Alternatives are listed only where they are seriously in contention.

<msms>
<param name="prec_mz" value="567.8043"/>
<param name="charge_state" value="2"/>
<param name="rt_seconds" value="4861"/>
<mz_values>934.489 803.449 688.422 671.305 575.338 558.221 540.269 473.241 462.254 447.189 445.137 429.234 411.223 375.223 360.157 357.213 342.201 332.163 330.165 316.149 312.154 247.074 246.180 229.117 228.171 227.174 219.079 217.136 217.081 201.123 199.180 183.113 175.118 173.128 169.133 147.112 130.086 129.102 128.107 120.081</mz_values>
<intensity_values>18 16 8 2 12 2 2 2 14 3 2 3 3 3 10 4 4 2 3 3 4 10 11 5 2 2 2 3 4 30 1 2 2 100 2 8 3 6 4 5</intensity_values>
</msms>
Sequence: SLMDILSEVK
Estimated probability: 99%
Alternative assignments: n/a
Modified residues: none; Calculated mass: 1133.6002 Da; Mass error: -5.4 ppm; From protein: Ubiquitin-like modifier-activating enzyme 6 (Uba6, Q8C7R4); Residues: 782-791; Protein's organism: Mus musculus; Peptide ends: one end was not made by the enzyme
Identified fragments:
147.112: y(1)
246.180: y(2)
375.223: y(3)
462.254: y(4)
575.338: y(5)
688.422: y(6)
803.449: y(7)
934.489: y(8)
201.123: b(2)
332.163: b(3)
447.189: b(4)
129.102: y(1)-H2O
130.086: y(1)-NH3
228.171: y(2)-H2O
357.213: y(3)-H2O
183.113: b(2)-H2O
173.128: a(2)
199.180: int(IL-CO)
217.081: int(SE)
219.079: int(MD-CO)
227.174: int(IL)
229.117: int(DI)
247.074: int(MD)
312.154: int(LSE-H2O)
316.149: int(SEV)
330.165: int(LSE)
342.201: int(DIL)
360.157: int(LMD)
429.234: int(DILS)
473.241: int(LMDI)

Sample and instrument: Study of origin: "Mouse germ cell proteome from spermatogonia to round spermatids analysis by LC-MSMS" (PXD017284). The sample was prepared from Mus musculus. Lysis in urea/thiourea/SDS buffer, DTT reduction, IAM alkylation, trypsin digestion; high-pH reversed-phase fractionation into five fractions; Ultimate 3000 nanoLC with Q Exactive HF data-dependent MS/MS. Sample details: material: male germ cells; fraction: fraction 3. The peptides come from proteins digested with trypsin. Acquisition: HCD on Q Exactive HF.